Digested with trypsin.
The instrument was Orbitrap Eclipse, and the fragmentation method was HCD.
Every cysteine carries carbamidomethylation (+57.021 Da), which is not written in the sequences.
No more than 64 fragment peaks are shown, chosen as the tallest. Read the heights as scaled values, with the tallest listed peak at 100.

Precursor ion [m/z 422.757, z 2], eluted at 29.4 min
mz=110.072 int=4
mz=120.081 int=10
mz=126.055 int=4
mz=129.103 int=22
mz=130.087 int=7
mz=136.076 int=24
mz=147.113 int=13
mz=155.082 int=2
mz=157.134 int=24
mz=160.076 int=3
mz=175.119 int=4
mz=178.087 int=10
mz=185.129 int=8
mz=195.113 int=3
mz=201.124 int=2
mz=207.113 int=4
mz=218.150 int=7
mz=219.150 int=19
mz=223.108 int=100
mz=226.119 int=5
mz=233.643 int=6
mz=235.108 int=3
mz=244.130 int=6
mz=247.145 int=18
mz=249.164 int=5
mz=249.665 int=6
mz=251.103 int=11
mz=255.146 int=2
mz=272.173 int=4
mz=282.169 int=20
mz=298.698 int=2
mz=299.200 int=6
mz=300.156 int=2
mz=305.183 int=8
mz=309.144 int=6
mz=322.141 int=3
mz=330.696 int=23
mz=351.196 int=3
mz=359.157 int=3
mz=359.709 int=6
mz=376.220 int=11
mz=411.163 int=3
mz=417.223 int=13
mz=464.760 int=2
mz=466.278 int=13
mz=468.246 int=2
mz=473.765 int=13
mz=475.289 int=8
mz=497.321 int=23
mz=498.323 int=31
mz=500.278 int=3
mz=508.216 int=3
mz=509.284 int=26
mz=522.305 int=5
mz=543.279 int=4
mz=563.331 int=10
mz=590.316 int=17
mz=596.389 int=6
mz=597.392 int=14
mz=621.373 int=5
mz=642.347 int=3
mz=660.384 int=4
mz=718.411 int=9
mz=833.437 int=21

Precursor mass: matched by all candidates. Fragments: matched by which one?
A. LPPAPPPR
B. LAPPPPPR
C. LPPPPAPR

LAPPPPPR, choice B. Matched b and y ions stand at 4 for A, 9 for B and 2 for C.

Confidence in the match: 98%
Labelled peaks: y1 (175.119) | y2 (272.173) | y4 (466.278) | y4^2+ (233.643) | y5 (563.331) | y5^2+ (282.169) | y6 (660.384) | y6^2+ (330.696) | b2 (185.129) | y2-17 (255.146) | a2 (157.134)
Likely also present: SYALDKDVASAK, 3+, precursor 423.22. Ions: y1 (147.113) | y2 (218.150) | b2 (251.103) | y3 (305.183) | b3 (322.141) | y4 (376.220) | y5 (475.289) | y6 (590.316) | y7 (718.411) | y8 (833.437)